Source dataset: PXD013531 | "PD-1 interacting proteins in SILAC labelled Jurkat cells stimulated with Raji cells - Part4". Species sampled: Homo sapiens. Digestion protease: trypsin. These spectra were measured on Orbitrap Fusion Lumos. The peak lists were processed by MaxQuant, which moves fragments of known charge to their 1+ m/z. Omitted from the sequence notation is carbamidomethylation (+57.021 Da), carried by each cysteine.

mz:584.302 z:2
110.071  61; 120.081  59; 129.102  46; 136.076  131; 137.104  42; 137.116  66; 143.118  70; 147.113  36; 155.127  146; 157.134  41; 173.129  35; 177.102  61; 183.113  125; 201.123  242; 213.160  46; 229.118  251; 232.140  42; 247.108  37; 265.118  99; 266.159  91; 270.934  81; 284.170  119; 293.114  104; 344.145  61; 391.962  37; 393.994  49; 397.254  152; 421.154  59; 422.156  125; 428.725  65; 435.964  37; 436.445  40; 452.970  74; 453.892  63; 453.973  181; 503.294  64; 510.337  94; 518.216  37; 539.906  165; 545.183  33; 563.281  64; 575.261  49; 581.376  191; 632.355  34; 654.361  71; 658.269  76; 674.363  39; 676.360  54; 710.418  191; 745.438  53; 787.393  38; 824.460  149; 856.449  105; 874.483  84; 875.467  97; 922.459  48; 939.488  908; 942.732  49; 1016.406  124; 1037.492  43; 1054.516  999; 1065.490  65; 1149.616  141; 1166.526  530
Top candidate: LDDNEALIEK[Label:13C(6)15N(2)] [99%]
PTMs: a heavy SILAC label on K10
Theoretical neutral mass: 1166.5910 Da
Species: Homo sapiens
Neutral mass: 1166.589 Da
Identified fragments:
110.071  61 <?>; 120.081  59 <?>; 129.102  46 <?>; 136.076  131 <?>; 137.104  42 <?>; 137.116  66 <y1-H2O+>; 143.118  70 <?>; 147.113  36 <?>; 155.127  146 <y1+>; 157.134  41 <?>; 173.129  35 <?>; 177.102  61 <?>; 183.113  125 <?>; 201.123  242 <a2+>; 213.160  46 <?>; 229.118  251 <b2+>; 232.140  42 <?>; 247.108  37 <?>; 265.118  99 <?>; 266.159  91 <y2-H2O+>; 270.934  81 <?>; 284.170  119 <y2+>; 293.114  104 <?>; 344.145  61 <b3+>; 391.962  37 <?>; 393.994  49 <?>; 397.254  152 <y3+>; 421.154  59 <?>; 422.156  125 <?>; 428.725  65 <?>; 435.964  37 <?>; 436.445  40 <?>; 452.970  74 <?>; 453.892  63 <?>; 453.973  181 <?>; 503.294  64 <?>; 510.337  94 <y4+>; 518.216  37 <?>; 539.906  165 <?>; 545.183  33 <?>; 563.281  64 <?>; 575.261  49 <?>; 581.376  191 <y5+>; 632.355  34 <?>; 654.361  71 <?>; 658.269  76 <b6+>; 674.363  39 <?>; 676.360  54 <?>; 710.418  191 <y6+>; 745.438  53 <?>; 787.393  38 <?>; 824.460  149 <y7+>; 856.449  105 <?>; 874.483  84 <?>; 875.467  97 <?>; 922.459  48 <y8-NH3+>; 939.488  908 <y8+>; 942.732  49 <?>; 1016.406  124 <?>; 1037.492  43 <y9-NH3+>; 1054.516  999 <y9+>; 1065.490  65 <?>; 1149.616  141 <?>; 1166.526  530 <?>